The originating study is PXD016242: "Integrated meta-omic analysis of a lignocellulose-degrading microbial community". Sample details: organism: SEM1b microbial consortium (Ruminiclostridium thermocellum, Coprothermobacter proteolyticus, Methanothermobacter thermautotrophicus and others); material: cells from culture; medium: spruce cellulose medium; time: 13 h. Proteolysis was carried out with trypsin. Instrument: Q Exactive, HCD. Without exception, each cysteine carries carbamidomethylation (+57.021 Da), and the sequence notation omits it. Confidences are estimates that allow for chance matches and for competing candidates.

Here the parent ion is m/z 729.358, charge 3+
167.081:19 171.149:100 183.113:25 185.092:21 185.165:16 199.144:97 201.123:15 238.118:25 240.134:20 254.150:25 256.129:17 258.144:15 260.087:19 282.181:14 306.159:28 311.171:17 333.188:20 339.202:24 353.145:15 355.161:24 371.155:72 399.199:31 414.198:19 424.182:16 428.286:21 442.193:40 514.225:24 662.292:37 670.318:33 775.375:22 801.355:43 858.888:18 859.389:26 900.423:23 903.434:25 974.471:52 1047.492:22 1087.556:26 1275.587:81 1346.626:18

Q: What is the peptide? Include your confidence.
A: VVISAPSADAPMFVMGVN(+0.98)HDK
Estimated confidence: almost certain
Alternatives: n/a

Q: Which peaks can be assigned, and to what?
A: a2+ 171.149, b2+ 199.144, y11+ 1275.587, internal PSAD 371.155, y7+ 801.355, internal PSADA 442.193, y6+ 670.318, y3+ 399.199, y16++ 13C 859.389, internal SAP-H2O 238.118, internal IS-H2O 183.113, internal ADAP 355.161, y4+ 514.225, y8+ 900.423, y9+ 1047.492, internal PS 185.092, internal PS-H2O 167.081, y12+ 1346.626, y16++ 858.888, internal SAP 256.129, internal IS 201.123

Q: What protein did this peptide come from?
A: Glyceraldehyde-3-phosphate dehydrogenase (Cthe_0137, A3DBP9, Acetivibrio thermocellus), residues 118 to 138.